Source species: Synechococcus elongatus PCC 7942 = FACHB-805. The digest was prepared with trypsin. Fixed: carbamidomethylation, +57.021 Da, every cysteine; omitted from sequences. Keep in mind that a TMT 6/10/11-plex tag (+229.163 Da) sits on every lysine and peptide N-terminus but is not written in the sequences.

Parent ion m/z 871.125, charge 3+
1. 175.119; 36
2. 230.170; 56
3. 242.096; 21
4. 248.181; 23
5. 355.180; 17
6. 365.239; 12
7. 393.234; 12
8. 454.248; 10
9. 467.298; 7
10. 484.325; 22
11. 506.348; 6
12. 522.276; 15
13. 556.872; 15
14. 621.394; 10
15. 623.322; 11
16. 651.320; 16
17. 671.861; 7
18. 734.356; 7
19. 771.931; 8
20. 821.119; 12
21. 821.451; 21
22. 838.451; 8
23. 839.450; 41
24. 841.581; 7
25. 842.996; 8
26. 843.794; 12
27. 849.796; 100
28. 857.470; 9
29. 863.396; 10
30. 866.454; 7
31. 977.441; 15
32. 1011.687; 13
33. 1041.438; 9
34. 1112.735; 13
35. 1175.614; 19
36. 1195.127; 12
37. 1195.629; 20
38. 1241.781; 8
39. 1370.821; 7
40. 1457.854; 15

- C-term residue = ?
  That is arginine (R).

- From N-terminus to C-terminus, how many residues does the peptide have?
  The peptide has 18 residues.

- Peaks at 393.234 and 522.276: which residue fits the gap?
  The step is 129.042; glutamate (E) has residue mass 129.043 and matches it.

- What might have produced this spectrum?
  {"YEEM[Oxidation]ENLSEETGIKPVLR": "very high, 99%"}

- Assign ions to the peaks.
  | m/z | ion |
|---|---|
| 175.119 | y1 |
| 484.325 | y4 |
| 841.581 | y5 |
| 1011.687 | y7 |
| 506.348 | y7 2+ |
| 1112.735 | y8 |
| 556.872 | y8 2+ |
| 1241.781 | y9 |
| 621.394 | y9 2+ |
| 1370.821 | y10 |
| 1457.854 | y11 |
| 842.996 | y13 2+ |
| 393.234 | b1 |
| 522.276 | b2 |
| 651.320 | b3 |
| 1041.438 | b6 |
| 467.298 | y4-NH3 |
| 734.356 | b4-CH4SO |
| 863.396 | b5-CH4SO |
| 977.441 | b6-CH4SO |
| 365.239 | a1 |
| 623.322 | a3 |
| 849.796 | prec-CH4SO 3+ |
| 230.170 | whole tag |

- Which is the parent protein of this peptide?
  DNA-directed RNA polymerase subunit omega (rpoZ, Q31MH9), residues 42 to 59.

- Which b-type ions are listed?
  b1, b2, b3 and b6.

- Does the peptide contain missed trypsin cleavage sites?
  No site was missed.